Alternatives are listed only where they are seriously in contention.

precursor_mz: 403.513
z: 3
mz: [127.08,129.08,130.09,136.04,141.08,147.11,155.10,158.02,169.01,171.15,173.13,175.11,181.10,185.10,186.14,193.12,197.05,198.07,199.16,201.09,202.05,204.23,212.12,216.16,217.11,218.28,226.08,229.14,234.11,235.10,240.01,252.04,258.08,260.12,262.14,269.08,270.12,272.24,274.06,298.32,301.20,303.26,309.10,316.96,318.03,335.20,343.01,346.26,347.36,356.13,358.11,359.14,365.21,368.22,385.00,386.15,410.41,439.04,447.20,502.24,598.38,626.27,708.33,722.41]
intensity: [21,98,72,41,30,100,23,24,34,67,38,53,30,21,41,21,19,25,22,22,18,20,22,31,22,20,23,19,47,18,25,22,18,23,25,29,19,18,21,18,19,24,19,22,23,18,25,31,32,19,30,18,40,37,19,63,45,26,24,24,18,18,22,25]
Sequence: ANM[+15.9949]GPGYHMSK
Match confidence: very strong, 98%
Molecular formula: C50H77N15O16S2 | Backbone bonds with an ion: 8 of 10 | Observed mass: 1207.517 Da
Fragment annotation:
- 129.08: y1-H2O+
- 136.04: imm Y
- 147.11: y1+
- 186.14: b2+
- 234.11: y2+
- 365.21: y3+
- 410.41: y7++
- 439.04: y8++
- 502.24: y4+
- 722.41: y6+

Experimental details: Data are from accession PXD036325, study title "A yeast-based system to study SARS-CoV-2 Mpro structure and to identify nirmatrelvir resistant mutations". The study's record names Saccharomyces cerevisiae and Caenorhabditis elegans. Experimental condition: strain: BY4741 pdr5 deletion; material: whole-cell lysate; medium: SC-Ura with 2% galactose; time: 6 h galactose induction. MS instrument: Orbitrap Fusion Lumos. Fragment m/z values are accurate only to about 0.5.